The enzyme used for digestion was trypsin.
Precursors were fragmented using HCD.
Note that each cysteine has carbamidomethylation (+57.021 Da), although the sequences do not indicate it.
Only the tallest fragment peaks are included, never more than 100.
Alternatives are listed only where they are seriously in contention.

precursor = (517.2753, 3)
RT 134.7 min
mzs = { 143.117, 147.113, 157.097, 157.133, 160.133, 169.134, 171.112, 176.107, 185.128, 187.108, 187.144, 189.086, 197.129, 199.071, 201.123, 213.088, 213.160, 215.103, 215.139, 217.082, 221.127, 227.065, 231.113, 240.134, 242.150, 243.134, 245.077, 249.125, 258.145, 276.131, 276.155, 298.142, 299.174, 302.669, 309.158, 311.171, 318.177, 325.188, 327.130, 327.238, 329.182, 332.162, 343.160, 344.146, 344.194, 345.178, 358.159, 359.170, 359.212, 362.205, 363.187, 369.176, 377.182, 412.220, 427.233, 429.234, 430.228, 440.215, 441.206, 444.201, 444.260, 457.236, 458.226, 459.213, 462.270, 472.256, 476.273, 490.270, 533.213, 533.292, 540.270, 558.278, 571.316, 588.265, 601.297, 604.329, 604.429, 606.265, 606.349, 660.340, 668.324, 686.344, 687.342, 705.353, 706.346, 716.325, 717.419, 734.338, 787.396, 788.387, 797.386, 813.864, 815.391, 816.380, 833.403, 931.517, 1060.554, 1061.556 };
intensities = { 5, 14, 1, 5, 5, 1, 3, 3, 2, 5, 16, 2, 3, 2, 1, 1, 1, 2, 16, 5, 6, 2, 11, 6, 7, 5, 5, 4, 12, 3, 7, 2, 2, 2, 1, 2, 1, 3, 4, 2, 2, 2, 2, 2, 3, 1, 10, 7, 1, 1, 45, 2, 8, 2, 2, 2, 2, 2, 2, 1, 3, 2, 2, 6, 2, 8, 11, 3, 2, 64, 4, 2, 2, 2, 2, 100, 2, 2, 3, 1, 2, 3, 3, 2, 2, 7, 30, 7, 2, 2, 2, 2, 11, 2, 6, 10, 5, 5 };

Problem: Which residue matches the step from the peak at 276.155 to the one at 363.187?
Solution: A gap of 87.032 fits serine (S), residue mass 87.032.

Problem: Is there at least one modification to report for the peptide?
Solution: No, nothing to report.

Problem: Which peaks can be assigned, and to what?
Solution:
143.117  int(GI-CO)
147.113  y1
157.133  int(IA-CO)
171.112  int(GI)
185.128  int(IA)
187.108  int(DV-CO)
187.144  int(TL-CO)
189.086  int(SE-CO)
197.129  int(TL-H2O)
199.071  int(SE-H2O)
201.123  int(IS)
213.160  int(VI)
215.103  int(DV)
215.139  int(TL)
217.082  int(SE)
221.127  int(FT-CO)
227.065  int(ED-H2O)
231.113  int(FT-H2O)
242.150  int(IAG)
243.134  int(LE)
245.077  int(ED)
249.125  int(FT)
258.145  y2-H2O
276.131  b3
276.155  y2
302.669  y6^2
329.182  int(AGIS)
344.146  int(EDV)
345.178  y3-H2O
358.159  int(LED)
359.170  b4-H2O
359.212  y7^2
362.205  int(FTL)
363.187  y3
377.182  b4
462.270  a5
472.256  b5-H2O
476.273  y4
490.270  b5
533.292  y5
601.297  b6-H2O
604.329  y6
706.346  a7
716.325  b7-H2O
717.419  y7
734.338  b7
815.391  b8-H2O
833.403  b8
931.517  y9
1060.554  y10
1061.556  y10+i

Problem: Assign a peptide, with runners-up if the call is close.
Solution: {"GAFTLEDVIAGISEK": "very strong"}

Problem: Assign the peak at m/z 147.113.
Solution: The ion y1 accounts for m/z 147.113: the last residue (K), charge 1+.